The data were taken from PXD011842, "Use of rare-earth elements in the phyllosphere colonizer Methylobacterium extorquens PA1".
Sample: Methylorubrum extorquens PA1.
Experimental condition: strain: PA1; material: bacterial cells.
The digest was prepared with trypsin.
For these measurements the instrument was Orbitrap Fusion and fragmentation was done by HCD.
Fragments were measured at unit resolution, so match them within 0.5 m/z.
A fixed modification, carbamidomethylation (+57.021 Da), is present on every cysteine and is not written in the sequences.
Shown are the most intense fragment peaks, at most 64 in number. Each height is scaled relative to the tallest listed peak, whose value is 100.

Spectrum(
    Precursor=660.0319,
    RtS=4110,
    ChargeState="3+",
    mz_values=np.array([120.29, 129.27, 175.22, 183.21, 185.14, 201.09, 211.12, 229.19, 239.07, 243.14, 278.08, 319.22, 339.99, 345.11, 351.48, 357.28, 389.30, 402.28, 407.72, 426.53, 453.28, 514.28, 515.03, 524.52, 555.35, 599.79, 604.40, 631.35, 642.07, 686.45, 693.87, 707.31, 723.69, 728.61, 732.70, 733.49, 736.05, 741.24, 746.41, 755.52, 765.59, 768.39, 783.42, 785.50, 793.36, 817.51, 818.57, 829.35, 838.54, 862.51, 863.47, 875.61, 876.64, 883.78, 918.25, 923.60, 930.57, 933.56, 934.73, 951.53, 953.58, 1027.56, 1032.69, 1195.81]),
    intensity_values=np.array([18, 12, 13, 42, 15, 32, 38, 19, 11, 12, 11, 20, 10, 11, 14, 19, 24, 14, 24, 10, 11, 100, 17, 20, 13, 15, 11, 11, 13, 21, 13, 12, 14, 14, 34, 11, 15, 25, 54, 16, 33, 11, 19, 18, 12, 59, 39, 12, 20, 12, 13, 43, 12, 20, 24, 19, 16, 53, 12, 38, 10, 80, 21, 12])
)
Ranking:
#1 EVLGRVEPAPLADELIEK, probability 0.99
Calculated mass: 1977.0783 Da
Precursor mass error: -2.2 ppm
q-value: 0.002
Neutral mass: 1977.074 Da
Peak annotations: 389.30 = y3+; 631.35 = y5+; 746.41 = y6+; 817.51 = y7+; 930.57 = y8+; 1027.56 = y9+; 514.28 = y9++; 1195.81 = y11+; 875.61 = y16++; 229.19 = b2+; 555.35 = b5+; 783.42 = b7+; 951.53 = b9+; 211.12 = b2-H2O+; 862.51 = b8-H2O+; 863.47 = b8-NH3+; 933.56 = b9-H2O+; 201.09 = a2+; 755.52 = a7+; 818.57 = y7+ iso1; 934.73 = b9-H2O+ iso1